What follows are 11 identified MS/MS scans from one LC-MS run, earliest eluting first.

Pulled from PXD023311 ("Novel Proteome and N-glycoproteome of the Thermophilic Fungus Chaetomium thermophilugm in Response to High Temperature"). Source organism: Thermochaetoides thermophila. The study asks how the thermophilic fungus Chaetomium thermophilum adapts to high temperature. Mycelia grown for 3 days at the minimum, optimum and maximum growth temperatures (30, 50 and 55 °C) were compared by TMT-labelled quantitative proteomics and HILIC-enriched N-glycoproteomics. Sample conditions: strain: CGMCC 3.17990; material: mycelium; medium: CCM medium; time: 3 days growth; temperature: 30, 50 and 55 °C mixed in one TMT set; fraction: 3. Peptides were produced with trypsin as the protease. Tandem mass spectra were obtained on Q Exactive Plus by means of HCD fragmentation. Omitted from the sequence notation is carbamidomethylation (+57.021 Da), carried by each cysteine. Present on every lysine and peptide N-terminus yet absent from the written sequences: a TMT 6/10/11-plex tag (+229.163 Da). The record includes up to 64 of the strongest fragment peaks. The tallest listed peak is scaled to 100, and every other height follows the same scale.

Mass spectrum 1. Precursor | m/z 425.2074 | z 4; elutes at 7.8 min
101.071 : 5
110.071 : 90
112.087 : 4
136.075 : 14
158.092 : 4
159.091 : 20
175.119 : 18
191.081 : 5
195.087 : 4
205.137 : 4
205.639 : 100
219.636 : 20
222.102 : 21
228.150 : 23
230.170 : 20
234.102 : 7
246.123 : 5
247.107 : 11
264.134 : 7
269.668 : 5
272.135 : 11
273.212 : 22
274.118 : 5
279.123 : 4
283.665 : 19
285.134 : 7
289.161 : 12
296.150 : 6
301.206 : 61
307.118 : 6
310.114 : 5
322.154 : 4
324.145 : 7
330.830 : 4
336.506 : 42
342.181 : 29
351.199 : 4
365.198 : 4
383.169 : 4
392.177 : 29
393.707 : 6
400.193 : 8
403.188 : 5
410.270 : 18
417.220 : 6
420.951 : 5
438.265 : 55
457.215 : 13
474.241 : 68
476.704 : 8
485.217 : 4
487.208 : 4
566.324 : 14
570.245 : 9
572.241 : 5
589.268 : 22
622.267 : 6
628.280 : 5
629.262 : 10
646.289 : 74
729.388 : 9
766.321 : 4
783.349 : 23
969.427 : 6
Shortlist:
* AHQYWHGDGQNR - 99%
Molecular formula: C71[13C]4H105N24[15N]O21
Cleavages seen: 11 of 11
Taxon: Chaetomium thermophilum
Peak identities: imm. Q = 101.071 | imm. H = 110.071 | imm. R-NH3 = 112.087 | imm. Y = 136.075 | y1-NH3 = 158.092 | imm. W = 159.091 | y1 = 175.119 | int. HG = 195.087 | b2 2+ = 219.636 | tag ion = 230.170 | y2-NH3 = 272.135 | a1 = 273.212 | b3 2+ = 283.665 | y2 = 289.161 | int. WH-CO = 296.150 | b1 = 301.206 | int. HGD = 310.114 | int. WH = 324.145 | b4 2+ = 365.198 | y7-H2O 2+ = 383.169 | y7 2+ = 392.177 | y3-NH3 = 400.193 | a2 = 410.270 | y3 = 417.220 | p-NH3 4+ = 420.951 | b2 = 438.265 | y4-NH3 = 457.215 | y4 = 474.241 | y8-NH3 2+ = 476.704 | y8 2+ = 485.217 | int. YWH = 487.208 | b3 = 566.324 | y5-NH3 = 572.241 | y5 = 589.268 | y10-NH3 2+ = 622.267 | y6-H2O = 628.280 | y6-NH3 = 629.262 | y6 = 646.289 | b4 = 729.388 | y7-NH3 = 766.321 | y7 = 783.349 | y8 = 969.427

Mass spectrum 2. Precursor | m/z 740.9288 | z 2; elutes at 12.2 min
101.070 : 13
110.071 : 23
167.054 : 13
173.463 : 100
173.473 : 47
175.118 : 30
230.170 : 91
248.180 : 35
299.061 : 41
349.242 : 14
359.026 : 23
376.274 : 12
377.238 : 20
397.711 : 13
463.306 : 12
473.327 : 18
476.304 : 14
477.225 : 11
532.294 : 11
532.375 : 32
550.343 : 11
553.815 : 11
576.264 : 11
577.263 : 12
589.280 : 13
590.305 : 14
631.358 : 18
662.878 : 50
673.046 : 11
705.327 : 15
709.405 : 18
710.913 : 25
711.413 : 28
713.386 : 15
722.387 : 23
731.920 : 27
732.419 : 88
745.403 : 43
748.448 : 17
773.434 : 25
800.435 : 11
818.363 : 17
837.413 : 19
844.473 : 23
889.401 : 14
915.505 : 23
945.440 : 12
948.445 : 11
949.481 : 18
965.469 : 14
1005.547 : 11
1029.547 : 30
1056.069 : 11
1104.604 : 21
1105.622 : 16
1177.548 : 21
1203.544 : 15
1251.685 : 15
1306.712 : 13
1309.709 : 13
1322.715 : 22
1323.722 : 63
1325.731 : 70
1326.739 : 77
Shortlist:
* FVQESEKR - 98%
Molecular formula: C60[13C]8H111N15[15N]2O19
Cleavages seen: 5 of 7
Taxon: Chaetomium thermophilum
Peak identities: imm. Q = 101.070 | y1 = 175.118 | tag ion = 230.170 | a1 = 349.242 | b1 = 377.238 | b2 = 476.304 | y2 = 532.375 | p-H2O 2+ = 731.920 | p-NH3 2+ = 732.419 | y4 = 748.448 | b6 = 949.481 | y6 = 1005.547

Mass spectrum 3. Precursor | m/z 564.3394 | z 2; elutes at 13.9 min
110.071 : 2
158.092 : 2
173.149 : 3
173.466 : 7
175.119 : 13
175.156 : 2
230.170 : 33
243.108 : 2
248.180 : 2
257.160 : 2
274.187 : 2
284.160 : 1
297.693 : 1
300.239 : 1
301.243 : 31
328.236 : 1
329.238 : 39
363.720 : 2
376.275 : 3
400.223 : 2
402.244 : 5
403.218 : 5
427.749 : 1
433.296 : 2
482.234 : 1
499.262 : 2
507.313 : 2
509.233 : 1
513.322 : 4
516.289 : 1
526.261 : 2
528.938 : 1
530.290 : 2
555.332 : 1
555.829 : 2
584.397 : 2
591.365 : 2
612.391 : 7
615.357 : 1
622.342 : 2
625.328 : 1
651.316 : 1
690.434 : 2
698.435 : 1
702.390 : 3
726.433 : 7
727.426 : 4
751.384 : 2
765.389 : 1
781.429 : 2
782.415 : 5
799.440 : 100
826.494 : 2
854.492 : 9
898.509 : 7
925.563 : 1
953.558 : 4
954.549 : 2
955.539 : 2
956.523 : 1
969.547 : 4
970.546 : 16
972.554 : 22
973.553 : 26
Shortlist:
* VPSVNQVR - 99%
Molecular formula: C46[13C]4H87N14[15N]O14
Cleavages seen: 7 of 7
Taxon: Chaetomium thermophilum
Peak identities: y1-NH3 = 158.092 | y1 = 175.119 | tag ion = 230.170 | int. NQ = 243.108 | y2-NH3 = 257.160 | y2 = 274.187 | int. PSV = 284.160 | a1 = 301.243 | b1 = 329.238 | y7 2+ = 400.223 | y3 = 402.244 | y4-NH3 = 499.262 | b3 = 513.322 | y4 = 516.289 | int. PSVNQ = 526.261 | p-H2O 2+ = 555.332 | p-NH3 2+ = 555.829 | a4 = 584.397 | b4 = 612.391 | y5 = 615.357 | int. PSVNQV = 625.328 | a5 = 698.435 | y6 = 702.390 | b5 = 726.433 | y7-H2O = 781.429 | y7-NH3 = 782.415 | y7 = 799.440 | a6 = 826.494 | b6 = 854.492 | a7 = 925.563 | b7 = 953.558

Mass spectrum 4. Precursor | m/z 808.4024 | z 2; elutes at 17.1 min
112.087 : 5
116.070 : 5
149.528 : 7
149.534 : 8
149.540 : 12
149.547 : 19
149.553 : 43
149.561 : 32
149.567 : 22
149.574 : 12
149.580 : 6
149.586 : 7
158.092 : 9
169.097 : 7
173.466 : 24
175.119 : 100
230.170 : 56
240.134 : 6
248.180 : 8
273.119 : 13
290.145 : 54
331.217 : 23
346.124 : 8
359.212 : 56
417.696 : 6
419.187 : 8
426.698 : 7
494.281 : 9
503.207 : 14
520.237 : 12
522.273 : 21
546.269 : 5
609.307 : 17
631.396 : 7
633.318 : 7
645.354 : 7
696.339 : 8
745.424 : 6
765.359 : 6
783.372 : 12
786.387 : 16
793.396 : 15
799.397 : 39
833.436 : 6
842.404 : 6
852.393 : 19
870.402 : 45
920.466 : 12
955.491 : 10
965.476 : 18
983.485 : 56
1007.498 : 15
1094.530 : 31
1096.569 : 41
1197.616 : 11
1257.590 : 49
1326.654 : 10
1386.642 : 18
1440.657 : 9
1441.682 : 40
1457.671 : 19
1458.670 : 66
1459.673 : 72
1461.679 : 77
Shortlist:
* EYSSSSLITEDR - 99%
Molecular formula: C65[13C]4H111N16[15N]O27
Cleavages seen: 11 of 11
Taxon: Chaetomium thermophilum
Peak identities: imm. R-NH3 = 112.087 | y1-NH3 = 158.092 | y1 = 175.119 | tag ion = 230.170 | y2-NH3 = 273.119 | y2 = 290.145 | a1 = 331.217 | int. TED = 346.124 | b1 = 359.212 | y3 = 419.187 | a2 = 494.281 | y4-NH3 = 503.207 | y4 = 520.237 | b2 = 522.273 | b3 = 609.307 | y5 = 633.318 | b4 = 696.339 | b5-H2O = 765.359 | b5 = 783.372 | p-H2O 2+ = 799.397 | y7 = 833.436 | a6 = 842.404 | b6-H2O = 852.393 | b6 = 870.402 | y8 = 920.466 | a7 = 955.491 | b7-H2O = 965.476 | b7 = 983.485 | y9 = 1007.498 | y10 = 1094.530 | b8 = 1096.569 | b9 = 1197.616 | y11 = 1257.590 | b10 = 1326.654 | b11 = 1441.682

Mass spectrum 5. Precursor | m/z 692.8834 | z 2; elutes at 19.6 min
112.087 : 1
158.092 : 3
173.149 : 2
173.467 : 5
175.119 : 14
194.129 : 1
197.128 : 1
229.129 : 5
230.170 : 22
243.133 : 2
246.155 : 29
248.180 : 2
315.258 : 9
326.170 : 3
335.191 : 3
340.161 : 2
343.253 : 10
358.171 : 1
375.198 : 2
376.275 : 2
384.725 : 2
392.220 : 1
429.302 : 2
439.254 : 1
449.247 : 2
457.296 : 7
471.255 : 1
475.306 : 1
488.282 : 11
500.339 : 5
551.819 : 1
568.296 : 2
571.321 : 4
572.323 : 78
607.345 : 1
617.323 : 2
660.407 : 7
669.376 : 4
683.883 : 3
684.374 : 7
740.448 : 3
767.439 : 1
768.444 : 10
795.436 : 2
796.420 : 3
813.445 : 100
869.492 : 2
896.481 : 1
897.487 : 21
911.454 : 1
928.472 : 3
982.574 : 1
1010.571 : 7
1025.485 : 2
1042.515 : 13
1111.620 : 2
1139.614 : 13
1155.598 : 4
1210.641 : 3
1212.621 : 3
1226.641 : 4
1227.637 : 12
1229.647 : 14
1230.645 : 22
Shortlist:
* INDPVELEAR - 99%
Molecular formula: C57[13C]4H102N15[15N]O20
Cleavages seen: 9 of 9
Taxon: Chaetomium thermophilum
Peak identities: imm. R-NH3 = 112.087 | y1-NH3 = 158.092 | y1 = 175.119 | int. PV = 197.128 | y2-NH3 = 229.129 | tag ion = 230.170 | int. EL = 243.133 | y2 = 246.155 | a1 = 315.258 | int. PVE = 326.170 | b1 = 343.253 | y3-NH3 = 358.171 | y3 = 375.198 | a2 = 429.302 | int. PVEL = 439.254 | b2 = 457.296 | y4-NH3 = 471.255 | y4 = 488.282 | int. PVELE = 568.296 | b3 = 572.323 | y5 = 617.323 | b4 = 669.376 | p-H2O 2+ = 683.883 | p-NH3 2+ = 684.374 | a5 = 740.448 | b5 = 768.444 | y7-H2O = 795.436 | y7-NH3 = 796.420 | y7 = 813.445 | a6 = 869.492 | b6 = 897.487 | y8-NH3 = 911.454 | y8 = 928.472 | a7 = 982.574 | b7 = 1010.571 | y9-NH3 = 1025.485 | y9 = 1042.515 | a8 = 1111.620 | b8 = 1139.614 | b9 = 1210.641

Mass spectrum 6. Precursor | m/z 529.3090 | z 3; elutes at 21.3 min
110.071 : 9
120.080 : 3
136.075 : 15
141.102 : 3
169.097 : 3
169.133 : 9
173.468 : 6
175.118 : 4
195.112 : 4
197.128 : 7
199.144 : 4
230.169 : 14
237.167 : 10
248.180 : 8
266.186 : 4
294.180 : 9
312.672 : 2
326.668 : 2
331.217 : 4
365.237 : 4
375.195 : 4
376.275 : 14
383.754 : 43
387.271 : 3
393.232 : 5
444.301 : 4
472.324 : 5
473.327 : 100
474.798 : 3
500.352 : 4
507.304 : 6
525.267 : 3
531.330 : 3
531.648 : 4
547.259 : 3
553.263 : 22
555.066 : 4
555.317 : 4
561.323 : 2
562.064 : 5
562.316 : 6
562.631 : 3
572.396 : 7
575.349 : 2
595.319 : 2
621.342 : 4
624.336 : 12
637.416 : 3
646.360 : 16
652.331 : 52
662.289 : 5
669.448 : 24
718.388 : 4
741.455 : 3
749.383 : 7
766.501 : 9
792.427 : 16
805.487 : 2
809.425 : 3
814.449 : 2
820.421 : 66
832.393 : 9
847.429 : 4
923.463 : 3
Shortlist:
* YCVPAPPVPK - 99%
Molecular formula: C69[13C]8H122N14[15N]2O17S
Cleavages seen: 9 of 9
Taxon: Chaetomium thermophilum
Peak identities: imm. Y = 136.075 | int. PA-CO = 141.102 | int. PA = 169.097 | int. VP-CO = 169.133 | int. PP = 195.112 | int. VP = 197.128 | tag ion = 230.169 | y2 2+ = 237.167 | int. PPV = 294.180 | a1 = 365.237 | y1 = 376.275 | y5 2+ = 383.754 | b1 = 393.232 | y2 = 473.327 | a2 = 525.267 | b2 = 553.263 | y3 = 572.396 | a3 = 624.336 | b3 = 652.331 | y4 = 669.448 | b4 = 749.383 | y5 = 766.501 | a5 = 792.427 | b5 = 820.421

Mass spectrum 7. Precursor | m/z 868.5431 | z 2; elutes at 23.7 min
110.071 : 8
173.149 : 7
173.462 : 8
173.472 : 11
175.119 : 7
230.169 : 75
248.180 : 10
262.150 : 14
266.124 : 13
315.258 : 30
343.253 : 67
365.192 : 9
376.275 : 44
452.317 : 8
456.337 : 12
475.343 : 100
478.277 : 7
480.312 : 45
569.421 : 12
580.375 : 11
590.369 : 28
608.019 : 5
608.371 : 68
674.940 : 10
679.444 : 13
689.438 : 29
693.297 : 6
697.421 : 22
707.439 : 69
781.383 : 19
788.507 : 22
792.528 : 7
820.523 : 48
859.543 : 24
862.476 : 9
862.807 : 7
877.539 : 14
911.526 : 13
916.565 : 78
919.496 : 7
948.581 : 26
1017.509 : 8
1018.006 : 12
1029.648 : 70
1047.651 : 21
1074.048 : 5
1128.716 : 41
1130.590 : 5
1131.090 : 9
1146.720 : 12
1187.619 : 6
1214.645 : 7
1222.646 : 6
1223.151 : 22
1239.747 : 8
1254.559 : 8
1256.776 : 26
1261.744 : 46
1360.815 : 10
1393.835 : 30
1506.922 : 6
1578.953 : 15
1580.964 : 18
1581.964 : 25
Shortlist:
* IHQVIGAVVDVK - 99%
Molecular formula: C74[13C]8H140N18[15N]2O20
Cleavages seen: 11 of 11
Taxon: Chaetomium thermophilum
Peak identities: imm. H = 110.071 | tag ion = 230.169 | int. HQ = 266.124 | a1 = 315.258 | b1 = 343.253 | int. HQV = 365.192 | y1 = 376.275 | a2 = 452.317 | y2 = 475.343 | int. HQVI = 478.277 | b2 = 480.312 | a3 = 580.375 | y3 = 590.369 | b3 = 608.371 | a4 = 679.444 | y4 = 689.438 | y11 2+ = 697.421 | b4 = 707.439 | y5 = 788.507 | a5 = 792.528 | b5 = 820.523 | y6 = 859.543 | b6 = 877.539 | y7 = 916.565 | b7 = 948.581 | y8 = 1029.648 | b8 = 1047.651 | y9 = 1128.716 | b9 = 1146.720 | y10-NH3 = 1239.747 | y10 = 1256.776 | b10 = 1261.744 | b11 = 1360.815 | y11 = 1393.835

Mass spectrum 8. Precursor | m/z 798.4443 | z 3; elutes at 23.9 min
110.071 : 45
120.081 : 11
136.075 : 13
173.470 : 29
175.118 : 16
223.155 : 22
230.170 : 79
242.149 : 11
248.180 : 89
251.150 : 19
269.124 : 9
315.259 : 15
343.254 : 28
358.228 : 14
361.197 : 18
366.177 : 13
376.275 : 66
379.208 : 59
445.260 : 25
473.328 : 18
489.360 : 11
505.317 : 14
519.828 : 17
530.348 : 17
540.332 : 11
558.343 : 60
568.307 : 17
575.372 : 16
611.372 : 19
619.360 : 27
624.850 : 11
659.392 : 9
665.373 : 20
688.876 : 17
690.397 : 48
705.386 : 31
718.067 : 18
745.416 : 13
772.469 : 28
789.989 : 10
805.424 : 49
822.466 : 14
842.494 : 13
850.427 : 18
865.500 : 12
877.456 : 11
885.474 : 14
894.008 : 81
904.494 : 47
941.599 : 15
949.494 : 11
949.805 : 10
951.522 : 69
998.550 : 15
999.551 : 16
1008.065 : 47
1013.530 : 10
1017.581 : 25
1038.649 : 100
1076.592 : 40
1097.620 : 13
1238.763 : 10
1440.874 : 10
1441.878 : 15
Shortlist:
* LQHIDGPSWLIVDANEK - 99%
Molecular formula: C103[13C]8H175N25[15N]2O31
Cleavages seen: 8 of 16
Taxon: Chaetomium thermophilum
Peak identities: imm. H = 110.071 | tag ion = 230.170 | a1 = 315.259 | b1 = 343.254 | int. HID = 366.177 | y1 = 376.275 | int. QHI = 379.208 | y2 = 505.317 | y3 = 619.360 | b10 2+ = 688.876 | y4 = 690.397 | b11 2+ = 745.416 | y5 = 805.424 | y6 = 904.494 | y7 = 1017.581
Probably co-isolated: QSLPPNLQIK (2+), giving b2 = 445.260 | y2 = 489.360 | b3 = 558.343 | y6 = 941.599 | y7 = 1038.649 | y9 = 1238.763

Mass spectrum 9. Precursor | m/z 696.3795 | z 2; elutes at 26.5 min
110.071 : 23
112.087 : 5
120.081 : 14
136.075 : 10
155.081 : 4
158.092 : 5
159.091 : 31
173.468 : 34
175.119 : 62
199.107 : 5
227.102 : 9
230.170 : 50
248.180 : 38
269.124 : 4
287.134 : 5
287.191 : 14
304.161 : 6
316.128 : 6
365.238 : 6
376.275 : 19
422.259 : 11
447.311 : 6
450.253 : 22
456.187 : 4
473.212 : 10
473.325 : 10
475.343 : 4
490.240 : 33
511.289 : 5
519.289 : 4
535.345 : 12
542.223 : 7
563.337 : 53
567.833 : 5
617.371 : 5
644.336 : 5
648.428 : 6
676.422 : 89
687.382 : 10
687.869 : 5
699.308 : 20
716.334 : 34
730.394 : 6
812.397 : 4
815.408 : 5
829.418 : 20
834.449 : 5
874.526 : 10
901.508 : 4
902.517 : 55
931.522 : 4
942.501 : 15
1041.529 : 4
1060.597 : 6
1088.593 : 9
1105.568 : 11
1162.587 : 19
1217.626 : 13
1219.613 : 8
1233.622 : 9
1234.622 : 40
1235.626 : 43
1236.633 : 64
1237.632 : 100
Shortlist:
* GYILPEWER - 99%
Molecular formula: C63[13C]4H99N14[15N]O17
Cleavages seen: 7 of 8
Taxon: Chaetomium thermophilum
Peak identities: imm. R-NH3 = 112.087 | imm. Y = 136.075 | y1-NH3 = 158.092 | imm. W = 159.091 | y1 = 175.119 | int. PE-CO = 199.107 | int. PE = 227.102 | tag ion = 230.170 | y2-NH3 = 287.134 | b1 = 287.191 | y2 = 304.161 | int. EW = 316.128 | a2 = 422.259 | b2 = 450.253 | y3-NH3 = 473.212 | y3 = 490.240 | a3 = 535.345 | int. PEWE = 542.223 | b3 = 563.337 | a4 = 648.428 | b4 = 676.422 | p-NH3 2+ = 687.869 | y5-NH3 = 699.308 | y5 = 716.334 | y6-NH3 = 812.397 | y6 = 829.418 | a6 = 874.526 | b6 = 902.517 | y7 = 942.501 | a7 = 1060.597 | b7 = 1088.593 | y8 = 1105.568

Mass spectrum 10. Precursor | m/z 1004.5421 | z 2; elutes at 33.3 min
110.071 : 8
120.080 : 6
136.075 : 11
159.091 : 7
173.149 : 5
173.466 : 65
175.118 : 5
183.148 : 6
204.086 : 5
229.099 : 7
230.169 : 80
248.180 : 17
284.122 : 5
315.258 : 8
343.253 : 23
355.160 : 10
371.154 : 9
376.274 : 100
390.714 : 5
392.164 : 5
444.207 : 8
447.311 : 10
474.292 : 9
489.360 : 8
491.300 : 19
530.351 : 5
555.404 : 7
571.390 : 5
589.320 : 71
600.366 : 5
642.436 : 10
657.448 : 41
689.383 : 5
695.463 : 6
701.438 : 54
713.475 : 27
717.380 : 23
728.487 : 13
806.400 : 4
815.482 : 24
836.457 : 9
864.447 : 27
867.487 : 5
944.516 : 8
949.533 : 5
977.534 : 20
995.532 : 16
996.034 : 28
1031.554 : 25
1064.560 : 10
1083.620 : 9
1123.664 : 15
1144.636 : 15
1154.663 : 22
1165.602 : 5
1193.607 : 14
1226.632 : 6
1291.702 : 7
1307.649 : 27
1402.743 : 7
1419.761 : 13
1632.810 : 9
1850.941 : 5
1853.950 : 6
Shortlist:
* LMDQFLSENPLDK - 99%
Molecular formula: C84[13C]8H148N18[15N]2O27S
Cleavages seen: 11 of 12
Taxon: Chaetomium thermophilum
Peak identities: imm. F = 120.080 | tag ion = 230.169 | a1 = 315.258 | b1 = 343.253 | y1 = 376.274 | int. LSEN = 444.207 | b2 = 474.292 | y2 = 491.300 | b3 = 589.320 | a4 = 689.383 | y4 = 701.438 | b4 = 717.380 | y5 = 815.482 | a5 = 836.457 | b5 = 864.447 | y6 = 944.516 | a6 = 949.533 | b6 = 977.534 | p-H2O 2+ = 995.532 | p-NH3 2+ = 996.034 | y7 = 1031.554 | b7 = 1064.560 | y8 = 1144.636 | a8 = 1165.602 | b8 = 1193.607 | y9 = 1291.702 | b9 = 1307.649 | y10-NH3 = 1402.743 | y10 = 1419.761 | b12 = 1632.810

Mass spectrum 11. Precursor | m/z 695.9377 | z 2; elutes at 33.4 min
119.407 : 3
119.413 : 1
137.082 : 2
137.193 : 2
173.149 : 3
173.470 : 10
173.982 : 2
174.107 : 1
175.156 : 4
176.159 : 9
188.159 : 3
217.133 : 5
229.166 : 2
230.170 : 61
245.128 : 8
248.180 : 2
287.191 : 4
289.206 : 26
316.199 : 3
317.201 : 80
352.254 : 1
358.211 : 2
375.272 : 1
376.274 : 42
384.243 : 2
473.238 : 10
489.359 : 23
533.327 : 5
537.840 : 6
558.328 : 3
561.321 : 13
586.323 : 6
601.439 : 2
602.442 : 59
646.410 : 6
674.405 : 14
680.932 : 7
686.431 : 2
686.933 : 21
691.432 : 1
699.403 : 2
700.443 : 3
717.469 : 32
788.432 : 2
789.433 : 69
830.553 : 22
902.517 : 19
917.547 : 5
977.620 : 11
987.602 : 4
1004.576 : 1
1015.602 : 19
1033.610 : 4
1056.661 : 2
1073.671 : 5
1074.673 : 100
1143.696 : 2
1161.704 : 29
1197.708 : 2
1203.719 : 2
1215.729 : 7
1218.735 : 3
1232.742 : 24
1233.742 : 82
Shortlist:
* SPFLDLLK - 99%
Molecular formula: C61[13C]8H113N11[15N]2O16
Cleavages seen: 7 of 7
Taxon: Chaetomium thermophilum
Peak identities: int. PF-CO = 217.133 | tag ion = 230.170 | int. PF = 245.128 | a1 = 289.206 | b1 = 317.201 | int. PFL = 358.211 | y1 = 376.274 | int. PFLD = 473.238 | y2 = 489.359 | a3 = 533.327 | y7 2+ = 537.840 | b3 = 561.321 | int. PFLDL = 586.323 | y3 = 602.442 | a4 = 646.410 | b4 = 674.405 | p-H2O 2+ = 686.933 | int. PFLDLL = 699.403 | y4-NH3 = 700.443 | y4 = 717.469 | b5 = 789.433 | y5 = 830.553 | b6 = 902.517 | y6 = 977.620 | a7 = 987.602 | b7 = 1015.602 | y7-H2O = 1056.661 | y7 = 1074.673